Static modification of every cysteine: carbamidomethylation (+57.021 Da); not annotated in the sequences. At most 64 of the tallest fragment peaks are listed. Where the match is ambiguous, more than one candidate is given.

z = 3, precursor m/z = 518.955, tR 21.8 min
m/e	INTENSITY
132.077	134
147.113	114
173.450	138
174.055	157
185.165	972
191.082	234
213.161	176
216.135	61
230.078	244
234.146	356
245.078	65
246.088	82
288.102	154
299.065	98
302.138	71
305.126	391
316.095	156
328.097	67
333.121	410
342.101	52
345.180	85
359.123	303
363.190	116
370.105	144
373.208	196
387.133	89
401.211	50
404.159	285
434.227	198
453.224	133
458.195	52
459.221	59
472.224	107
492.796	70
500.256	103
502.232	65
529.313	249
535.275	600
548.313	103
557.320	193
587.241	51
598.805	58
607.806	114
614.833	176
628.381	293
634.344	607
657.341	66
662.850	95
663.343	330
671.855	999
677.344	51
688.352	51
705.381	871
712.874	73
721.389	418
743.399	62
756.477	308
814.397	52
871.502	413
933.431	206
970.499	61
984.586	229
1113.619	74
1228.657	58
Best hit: LVNDELDKVRPEK
Confidence: almost certain
From protein: Large ribosomal subunit protein uL2 (rplB, Q8RIF8)
Residues: 19-31
Fragment assignments: 147.113 -> y(1); 185.165 -> a(2); 213.161 -> b(2); 230.078 -> int ND; 245.078 -> int DE; 359.123 -> int NDE; 373.208 -> y(3); 492.796 -> y(8)^2+; 529.313 -> y(4); 548.313 -> y(9)-H2O^2+; 557.320 -> y(9)^2+; 614.833 -> y(10)^2+; 628.381 -> y(5); 662.850 -> y(11)-H2O^2+; 663.343 -> y(11)-NH3^2+; 671.855 -> y(11)^2+; 712.874 -> y(12)-NH3^2+; 721.389 -> y(12)^2+; 756.477 -> y(6); 871.502 -> y(7); 984.586 -> y(8); 1228.657 -> y(10)

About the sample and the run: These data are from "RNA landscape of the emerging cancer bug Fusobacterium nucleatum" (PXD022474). The sample originates from Fusobacterium nucleatum subsp. nucleatum ATCC 23726. Conditions of this sample: strain: ATCC 23726. Proteolysis was carried out with trypsin. The instrument was Orbitrap Fusion, and the fragmentation method was HCD.